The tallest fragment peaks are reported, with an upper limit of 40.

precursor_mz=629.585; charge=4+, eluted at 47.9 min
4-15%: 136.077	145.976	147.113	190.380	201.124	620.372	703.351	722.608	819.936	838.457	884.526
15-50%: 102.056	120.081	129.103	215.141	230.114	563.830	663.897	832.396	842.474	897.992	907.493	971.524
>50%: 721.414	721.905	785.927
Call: TQITMQELEDSIERVIAGPEKK
Assignment confidence: fairly high, 90%
Mods: none; Formula: C107H183N29O38S; Monoisotopic mass: 2514.3000 Da; Matched intensity: 70%; Bond coverage: 9 of 21; Source protein: ATP-dependent zinc metalloprotease FtsH (ftsH, A0A1M6DXY9); Residues: 385-406; Observed mass: 2514.311 Da
Peak annotations: 147.11: y1, 563.83: y10 2+, 620.37: y11 2+, 663.90: y12 2+, 721.41: y13 2+, 785.93: y14 2+, 842.47: y15 2+, 230.11: b2, 703.35: b6, 832.40: b7, 129.10: y1-H2O, 897.99: y16-H2O 2+, 201.12: internal-SI, 215.14: internal-IT, 102.06: immonium E

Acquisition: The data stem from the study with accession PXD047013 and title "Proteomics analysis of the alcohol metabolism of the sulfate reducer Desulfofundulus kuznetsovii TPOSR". Material from Desulfofundulus sp. TPOSR was analysed. Sample details: strain: TPOSR (DSM 110707); genome: GCF_011393055.1; material: cells; treatment: lactate (20 mM) as electron donor; time: mid-exponential phase. Digestion: trypsin. Tandem mass spectra were obtained on Orbitrap Exploris 480 by means of HCD fragmentation.